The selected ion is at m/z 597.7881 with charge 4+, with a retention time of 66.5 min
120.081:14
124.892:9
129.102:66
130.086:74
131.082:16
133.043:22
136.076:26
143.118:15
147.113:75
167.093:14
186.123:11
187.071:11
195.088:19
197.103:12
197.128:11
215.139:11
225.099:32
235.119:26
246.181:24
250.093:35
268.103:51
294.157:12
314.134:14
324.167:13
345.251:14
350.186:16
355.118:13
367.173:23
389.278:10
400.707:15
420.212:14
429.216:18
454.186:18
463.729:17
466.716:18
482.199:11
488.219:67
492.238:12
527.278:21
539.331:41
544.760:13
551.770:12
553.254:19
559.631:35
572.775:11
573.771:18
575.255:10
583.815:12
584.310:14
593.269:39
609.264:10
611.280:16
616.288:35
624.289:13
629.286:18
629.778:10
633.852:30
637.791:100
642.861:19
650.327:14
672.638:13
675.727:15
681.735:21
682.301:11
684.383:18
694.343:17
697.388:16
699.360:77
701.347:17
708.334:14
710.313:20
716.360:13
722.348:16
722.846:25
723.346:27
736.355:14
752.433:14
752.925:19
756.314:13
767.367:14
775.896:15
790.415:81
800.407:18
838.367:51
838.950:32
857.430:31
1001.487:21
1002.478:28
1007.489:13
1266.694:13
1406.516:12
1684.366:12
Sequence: [+43.0058]-SHVDDLQHLGELGSGTC[+57.0215]GHVVK
Reliability: 90%
Alternative assignments: -
Formula: C99H158N32O35S | Bonds covered: 17 of 21 | Species: Trichoplusia ni
Fragment ions: b11^2+ at 637.791, y6 at 699.360, y1 at 147.113, y1-17 at 130.086, b8^2+ at 488.219, y1-18 at 129.102, b7 at 838.367, b2 at 268.103, y5 at 539.331, b2-18 at 250.093, y8 at 857.430, y19-18^2+ at 1002.478, b13^2+ isotope at 723.346, b13^2+ at 722.846, y2 at 246.181, b3 at 367.173, immonium C(cam) at 133.043, y10 at 1001.487, b6 at 710.313, GH internal at 195.088, C[+57.0215]GHV internal at 454.186, y7 at 800.407, b11-17^2+ at 629.286, y8^2+ at 429.216, b12^2+ at 694.343, y9-18^2+ at 463.729, y6^2+ at 350.186, y15^2+ at 775.896, y7^2+ at 400.707, y8-18^2+ at 420.212, GH-28 internal at 167.093, y3 at 345.251, C[+57.0215]GH internal at 355.118, b9^2+ at 544.760, y10-18^2+ at 492.238, GHV internal at 294.157, GE internal at 187.071, b4 at 482.199

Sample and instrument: Sample organism: Trichoplusia ni. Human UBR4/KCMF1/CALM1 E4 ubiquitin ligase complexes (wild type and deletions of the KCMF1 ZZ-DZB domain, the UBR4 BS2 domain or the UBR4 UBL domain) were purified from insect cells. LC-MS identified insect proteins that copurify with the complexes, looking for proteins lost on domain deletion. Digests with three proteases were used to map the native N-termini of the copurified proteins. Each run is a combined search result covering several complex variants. The sample: strain: High Five cells; material: purified recombinant human UBR4/KCMF1/CALM1 complex with copurified insect proteins; extract: HisTrap affinity and size-exclusion purification. Protease: trypsin. Data were collected with HCD fragmentation on Orbitrap Exploris 480.